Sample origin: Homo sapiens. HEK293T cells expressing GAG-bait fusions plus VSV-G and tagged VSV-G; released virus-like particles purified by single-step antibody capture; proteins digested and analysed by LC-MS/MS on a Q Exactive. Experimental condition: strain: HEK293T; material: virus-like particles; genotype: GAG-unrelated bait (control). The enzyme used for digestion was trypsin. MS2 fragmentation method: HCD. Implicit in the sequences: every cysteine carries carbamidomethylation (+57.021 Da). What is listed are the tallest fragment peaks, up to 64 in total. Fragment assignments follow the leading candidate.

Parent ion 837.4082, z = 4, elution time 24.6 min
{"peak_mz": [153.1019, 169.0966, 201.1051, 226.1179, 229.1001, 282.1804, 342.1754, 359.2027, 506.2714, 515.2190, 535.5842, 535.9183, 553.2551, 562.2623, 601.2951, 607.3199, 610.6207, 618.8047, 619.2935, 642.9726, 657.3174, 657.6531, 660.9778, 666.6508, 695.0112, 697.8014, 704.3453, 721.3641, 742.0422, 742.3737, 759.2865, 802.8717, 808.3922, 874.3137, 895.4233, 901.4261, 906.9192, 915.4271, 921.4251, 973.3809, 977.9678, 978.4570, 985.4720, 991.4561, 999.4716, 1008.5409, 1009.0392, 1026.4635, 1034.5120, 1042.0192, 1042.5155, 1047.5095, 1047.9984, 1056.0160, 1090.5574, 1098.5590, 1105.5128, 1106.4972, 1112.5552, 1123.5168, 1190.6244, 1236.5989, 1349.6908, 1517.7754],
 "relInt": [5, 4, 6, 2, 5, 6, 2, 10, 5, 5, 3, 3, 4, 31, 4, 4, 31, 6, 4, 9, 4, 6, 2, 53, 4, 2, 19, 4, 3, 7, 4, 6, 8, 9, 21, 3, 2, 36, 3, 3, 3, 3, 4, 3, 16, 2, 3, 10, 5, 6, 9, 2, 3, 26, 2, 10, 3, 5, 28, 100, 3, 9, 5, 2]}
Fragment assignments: 169.0966 int PA, 201.1051 int PM-CO, 226.1179 int PQ, 229.1001 int PM, 282.1804 int PAL, 342.1754 y3-NH3, 359.2027 y3, 506.2714 y4, 515.2190 b4, 535.5842 b13³⁺, 535.9183 b13³⁺ M+1, 553.2551 y10-H2O²⁺, 562.2623 y10²⁺, 607.3199 y5, 610.6207 b15³⁺, 618.8047 y11²⁺, 642.9726 b16³⁺, 666.6508 b17³⁺, 697.8014 b11²⁺, 704.3453 b18³⁺, 721.3641 y6, 742.0422 b19³⁺, 742.3737 b19³⁺ M+1, 759.2865 b6, 802.8717 b13²⁺, 808.3922 y7, 874.3137 b7, 895.4233 y8, 906.9192 b15-NH3²⁺, 915.4271 b15²⁺, 973.3809 b8, 999.4716 b17²⁺, 1026.4635 y9, 1047.5095 b18-NH3²⁺, 1056.0160 b18²⁺, 1105.5128 y10-H2O, 1106.4972 y10-NH3, 1112.5552 b19²⁺, 1123.5168 y10, 1236.5989 y11, 1349.6908 y12, 1517.7754 y14
Match: RENDEDDVHQRPLPQPALLPMSSNTFPSR
Probability: 0.99
PTMs: none | Precursor error: -3.7 ppm | Bonds covered: 18 of 28 | Source protein: Lymphocyte cytosolic protein 2 (LCP2, Q13094) | Precursor neutral mass: 3345.604 Da | Order not shown by the fragments: R1-D4, E5-D6, H9-R11, P12-L13, P14-Q15, P27-R29